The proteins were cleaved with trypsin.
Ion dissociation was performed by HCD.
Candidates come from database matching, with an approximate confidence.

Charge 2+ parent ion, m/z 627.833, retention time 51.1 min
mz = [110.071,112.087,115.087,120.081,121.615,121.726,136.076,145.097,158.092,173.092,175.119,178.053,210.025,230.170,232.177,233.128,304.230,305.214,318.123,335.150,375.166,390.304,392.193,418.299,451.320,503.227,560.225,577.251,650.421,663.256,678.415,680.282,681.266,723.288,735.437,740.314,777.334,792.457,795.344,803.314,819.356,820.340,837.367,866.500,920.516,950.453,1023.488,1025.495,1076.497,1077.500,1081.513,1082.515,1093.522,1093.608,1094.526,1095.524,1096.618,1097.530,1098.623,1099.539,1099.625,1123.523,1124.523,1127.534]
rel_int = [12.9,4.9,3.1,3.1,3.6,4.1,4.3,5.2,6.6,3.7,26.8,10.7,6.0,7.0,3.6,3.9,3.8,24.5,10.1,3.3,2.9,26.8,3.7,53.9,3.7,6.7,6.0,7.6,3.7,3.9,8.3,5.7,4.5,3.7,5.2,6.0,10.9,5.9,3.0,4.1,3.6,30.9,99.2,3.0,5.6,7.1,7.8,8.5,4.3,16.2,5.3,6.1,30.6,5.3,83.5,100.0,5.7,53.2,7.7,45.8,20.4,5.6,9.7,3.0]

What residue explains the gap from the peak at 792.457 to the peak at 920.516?
gap=128.059; residue=glutamine (Q); residue mass=128.059

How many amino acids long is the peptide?
Number of residues: 8.

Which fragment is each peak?
175.12 [y1], 335.15 [y2], 577.25 [y5], 740.31 [y6], 837.37 [y7], 418.30 [b1], 678.42 [b3], 735.44 [b4], 792.46 [b5], 920.52 [b6], 158.09 [y1-NH3], 318.12 [y2-NH3], 560.23 [y5-NH3], 723.29 [y6-NH3], 820.34 [y7-NH3], 390.30 [a1], 650.42 [a3], 375.17 [int(PYGG)], 503.23 [int(PYGGQ)], 663.26 [int(PYGGQC(cam))], 112.09 [imm. R-NH3], 136.08 [imm. Y], 305.21 [cleaved tag]

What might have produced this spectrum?
(tmtpro)-LPYGGQC(cam)R
How sure: very strong

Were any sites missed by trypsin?
No site was missed.

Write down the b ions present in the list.
b1, b3, b4, b5 and b6.

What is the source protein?
Laminin subunit beta-2 (Lamb2, Q61292, Mus musculus), residues 919 to 926.

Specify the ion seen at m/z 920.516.
That peak, m/z 920.516, is b6: the first 6 residues (LPYGGQ), charge 1+.